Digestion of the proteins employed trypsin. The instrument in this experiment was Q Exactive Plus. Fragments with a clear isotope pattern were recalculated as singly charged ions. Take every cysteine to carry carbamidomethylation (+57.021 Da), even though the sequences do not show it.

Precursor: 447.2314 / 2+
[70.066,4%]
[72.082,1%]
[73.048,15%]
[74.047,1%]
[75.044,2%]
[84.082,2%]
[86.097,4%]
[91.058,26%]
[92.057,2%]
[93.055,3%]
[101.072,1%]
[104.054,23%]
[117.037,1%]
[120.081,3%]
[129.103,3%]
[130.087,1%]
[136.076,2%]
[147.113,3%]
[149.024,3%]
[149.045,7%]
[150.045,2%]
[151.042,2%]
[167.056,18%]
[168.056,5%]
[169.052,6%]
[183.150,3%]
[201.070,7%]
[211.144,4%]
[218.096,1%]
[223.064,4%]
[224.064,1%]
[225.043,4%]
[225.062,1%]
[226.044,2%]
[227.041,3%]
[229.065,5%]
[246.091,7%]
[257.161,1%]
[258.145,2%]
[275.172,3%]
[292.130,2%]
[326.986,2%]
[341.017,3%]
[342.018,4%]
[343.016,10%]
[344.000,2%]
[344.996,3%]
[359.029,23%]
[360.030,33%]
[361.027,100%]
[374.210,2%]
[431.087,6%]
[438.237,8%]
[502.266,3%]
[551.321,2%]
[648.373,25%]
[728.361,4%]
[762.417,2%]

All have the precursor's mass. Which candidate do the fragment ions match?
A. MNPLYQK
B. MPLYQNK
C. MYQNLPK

Option A, MNPLYQK. Matched fragment ions of the b and y series: 7 for A, 2 for B and 2 for C.

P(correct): 99%
Ions assigned:
| m/z | ion |
|---|---|
| 70.066 | Imm-P |
| 84.082 | Imm-K-NH3 |
| 86.097 | Imm-L/I |
| 101.072 | Imm-Q |
| 104.054 | Imm-M |
| 129.103 | y1-H2O |
| 130.087 | y1-NH3 |
| 136.076 | Imm-Y |
| 147.113 | y1 |
| 218.096 | a2 |
| 229.065 | b2-NH3 |
| 246.091 | b2 |
| 257.161 | y2-H2O |
| 258.145 | y2-NH3 |
| 275.172 | y2 |
| 374.210 | internal PLY |
| 438.237 | y3 |
| 502.266 | internal PLYQ |
| 551.321 | y4 |
| 648.373 | y5 |
| 762.417 | y6 |